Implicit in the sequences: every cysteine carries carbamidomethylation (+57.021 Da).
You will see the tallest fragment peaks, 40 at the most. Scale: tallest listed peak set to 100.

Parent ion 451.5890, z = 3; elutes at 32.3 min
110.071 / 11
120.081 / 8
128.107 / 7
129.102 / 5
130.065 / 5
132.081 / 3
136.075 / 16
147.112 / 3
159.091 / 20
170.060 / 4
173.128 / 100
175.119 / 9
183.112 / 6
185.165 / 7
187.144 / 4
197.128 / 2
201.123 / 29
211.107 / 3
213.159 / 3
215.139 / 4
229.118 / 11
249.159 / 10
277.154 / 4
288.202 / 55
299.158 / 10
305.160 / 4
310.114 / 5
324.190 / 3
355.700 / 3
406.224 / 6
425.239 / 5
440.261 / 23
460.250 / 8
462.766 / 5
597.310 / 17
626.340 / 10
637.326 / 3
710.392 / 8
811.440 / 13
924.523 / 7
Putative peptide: SIEVLTLHGDIR
Confidence: high, 99%
Next best: n/a
Chemical formula: C59H101N17O19
Theoretical neutral mass: 1351.7460 Da
Share of listed intensity explained: 71%
Cleavages seen: 8 of 11
Measured neutral mass: 1351.745 Da
Annotation: immonium H at 110.071; a2 at 173.128; y1 at 175.119; b2-H2O at 183.112; int(VL-CO) at 185.165; int(LT-CO) at 187.144; int(LT-H2O) at 197.128; b2 at 201.123; int(EV-H2O) at 211.107; int(VL) at 213.159; int(LT) at 215.139; int(EV) at 229.118; y2 at 288.202; y5++ at 299.158; int(HGD) at 310.114; y6++ at 355.700; y7++ at 406.224; y4 at 460.250; y8++ at 462.766; y5 at 597.310; y6 at 710.392; y7 at 811.440; y8 at 924.523

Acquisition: This one is from Homo sapiens. Sample details: material: urine; clinical group: healthy; extract: protein fraction (ultrafiltration retentate, digested); fraction: fraction 6; method: LC-MS/MS, Q Exactive. MS/MS fragmentation: HCD.